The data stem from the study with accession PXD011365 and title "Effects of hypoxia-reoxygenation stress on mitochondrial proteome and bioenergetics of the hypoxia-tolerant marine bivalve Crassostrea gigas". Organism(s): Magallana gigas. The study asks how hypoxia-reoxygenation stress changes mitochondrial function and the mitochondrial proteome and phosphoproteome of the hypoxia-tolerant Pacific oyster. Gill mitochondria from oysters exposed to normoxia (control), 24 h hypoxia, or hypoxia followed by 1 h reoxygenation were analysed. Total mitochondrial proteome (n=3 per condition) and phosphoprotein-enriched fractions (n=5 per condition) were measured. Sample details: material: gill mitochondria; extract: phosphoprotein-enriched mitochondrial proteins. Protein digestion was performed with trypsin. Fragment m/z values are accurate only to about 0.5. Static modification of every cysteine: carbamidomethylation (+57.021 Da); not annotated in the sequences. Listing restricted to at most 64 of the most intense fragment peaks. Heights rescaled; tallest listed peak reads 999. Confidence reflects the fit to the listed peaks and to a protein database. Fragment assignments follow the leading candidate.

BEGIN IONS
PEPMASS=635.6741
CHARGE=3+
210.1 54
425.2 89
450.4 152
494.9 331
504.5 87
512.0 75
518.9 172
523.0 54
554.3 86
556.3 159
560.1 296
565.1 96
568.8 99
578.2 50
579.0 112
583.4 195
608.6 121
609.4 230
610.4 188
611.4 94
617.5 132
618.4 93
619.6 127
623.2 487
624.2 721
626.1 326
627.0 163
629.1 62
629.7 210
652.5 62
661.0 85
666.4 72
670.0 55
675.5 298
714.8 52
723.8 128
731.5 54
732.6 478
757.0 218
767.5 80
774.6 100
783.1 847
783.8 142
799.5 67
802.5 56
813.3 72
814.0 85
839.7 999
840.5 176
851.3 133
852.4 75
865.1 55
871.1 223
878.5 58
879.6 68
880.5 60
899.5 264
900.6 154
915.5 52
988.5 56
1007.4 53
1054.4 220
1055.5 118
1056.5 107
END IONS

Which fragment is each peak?
617.5: y_5+, 731.5: y_6+, 802.5: y_7+, 899.5: y_8+, 450.4: y_8++, 518.9: y_9++, 583.4: y_10++, 675.5: y_12++, 732.6: y_13++, 783.1: y_14++, 839.7: y_15++, 560.1: y_15+++, 556.3: b_5+, 666.4: y_12-H2O++, 210.1: b_2-H2O+, 425.2: b_4-NH3+, 609.4: b_6-H2O+, 988.5: b_9-H2O+, 494.9: b_9-H2O++, 579.0: b_11-H2O++, 757.0: b_14-H2O++, 871.1: b_16-H2O++, 629.7: p-H2O+++, 900.6: y_8+ 13C

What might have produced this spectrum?
QVLTNAIEHPANLELDK
Match probability: 0.99
Other possibilities: none

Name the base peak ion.
Peak at m/z 839.7, assigned y_15++: the last 15 residues (LTNAIEHPANLELDK), charge 2+.